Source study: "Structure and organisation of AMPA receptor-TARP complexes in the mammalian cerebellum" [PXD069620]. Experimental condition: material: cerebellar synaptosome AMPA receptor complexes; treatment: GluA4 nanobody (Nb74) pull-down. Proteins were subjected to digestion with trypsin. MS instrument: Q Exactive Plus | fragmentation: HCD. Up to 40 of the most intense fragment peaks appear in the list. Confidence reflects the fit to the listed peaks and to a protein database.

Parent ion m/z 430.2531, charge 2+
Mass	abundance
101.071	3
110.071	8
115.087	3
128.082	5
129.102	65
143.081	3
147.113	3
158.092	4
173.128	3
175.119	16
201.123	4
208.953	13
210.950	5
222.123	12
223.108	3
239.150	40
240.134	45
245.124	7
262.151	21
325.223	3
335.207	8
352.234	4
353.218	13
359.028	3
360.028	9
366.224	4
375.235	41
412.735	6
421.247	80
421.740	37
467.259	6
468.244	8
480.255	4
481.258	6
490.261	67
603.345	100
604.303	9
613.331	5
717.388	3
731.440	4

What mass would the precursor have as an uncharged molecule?
A neutral mass of 858.492 Da follows from (m/z − 1.00728) × 2.

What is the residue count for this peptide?
The peptide is 7 residues long.

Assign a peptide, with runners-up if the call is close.
QKIDISR
Posterior probability: 0.99

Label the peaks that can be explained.
175.119: y1
262.151: y2
375.235: y3
490.261: y4
603.345: y5
731.440: y6
366.224: y6^2+
158.092: y1-NH3
245.124: y2-NH3
239.150: b2-H2O
240.134: b2-NH3
352.234: b3-H2O
353.218: b3-NH3
467.259: b4-H2O
468.244: b4-NH3
101.071: a1
421.247: p-H2O^2+
421.740: p-NH3^2+
173.128: internal IS-CO
201.123: internal IS

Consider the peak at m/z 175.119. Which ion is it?
The signal at m/z 175.119 corresponds to y1, namely the last residue (R), charge 1+.

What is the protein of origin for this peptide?
Glutamate receptor (A0A480ECV5), residues 318 to 324 (other genes whose proteins hold it: 6).

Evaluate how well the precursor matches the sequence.
That is an error of -0.8 ppm, since the calculated m/z is 430.2534.